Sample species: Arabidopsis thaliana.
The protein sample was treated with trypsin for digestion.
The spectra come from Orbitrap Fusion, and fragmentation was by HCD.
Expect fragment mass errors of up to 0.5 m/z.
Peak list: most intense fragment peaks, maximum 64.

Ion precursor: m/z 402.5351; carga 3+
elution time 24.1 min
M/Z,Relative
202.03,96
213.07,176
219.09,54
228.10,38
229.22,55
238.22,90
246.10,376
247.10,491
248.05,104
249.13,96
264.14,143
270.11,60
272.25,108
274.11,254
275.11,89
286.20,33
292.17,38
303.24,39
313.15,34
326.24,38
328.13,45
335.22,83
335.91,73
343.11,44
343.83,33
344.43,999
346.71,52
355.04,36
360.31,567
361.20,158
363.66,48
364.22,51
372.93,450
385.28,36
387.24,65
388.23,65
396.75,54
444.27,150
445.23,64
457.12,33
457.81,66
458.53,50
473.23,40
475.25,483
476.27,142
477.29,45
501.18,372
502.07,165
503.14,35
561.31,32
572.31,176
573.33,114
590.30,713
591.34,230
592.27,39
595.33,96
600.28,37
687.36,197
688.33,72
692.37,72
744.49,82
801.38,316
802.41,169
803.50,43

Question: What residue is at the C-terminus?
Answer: Arginine, i.e. R.

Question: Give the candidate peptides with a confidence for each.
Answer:
  QYLGGPDDGKR (99%)

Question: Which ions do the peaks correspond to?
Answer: 344.43 -> y6²⁺, 590.30 -> y5, 360.31 -> y3, 475.25 -> y4, 372.93 -> y7²⁺, 801.38 -> y8, 274.11 -> b2-H2O, 591.34 -> y5 13C, 687.36 -> y6, 572.31 -> y5-H2O, 802.41 -> y8 13C, 361.20 -> y3 13C, 444.27 -> b4-H2O, 264.14 -> a2, 476.27 -> y4 13C, 238.22 -> y4²⁺, 335.22 -> y6-H2O²⁺, 744.49 -> y7, 688.33 -> y6 13C, 457.81 -> y9²⁺, 388.23 -> b3-NH3, 387.24 -> b3-H2O, 303.24 -> y2, 292.17 -> b2, 286.20 -> y2-NH3

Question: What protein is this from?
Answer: Phosphoglycolate phosphatase 1B, chloroplastic (PGLP1B, P0DKC4), residues 184 to 194 (shared; other genes: 1).

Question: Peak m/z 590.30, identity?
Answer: That peak, m/z 590.30, is y5: the last 5 residues (DDGKR), charge 1+.

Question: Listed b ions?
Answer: b2.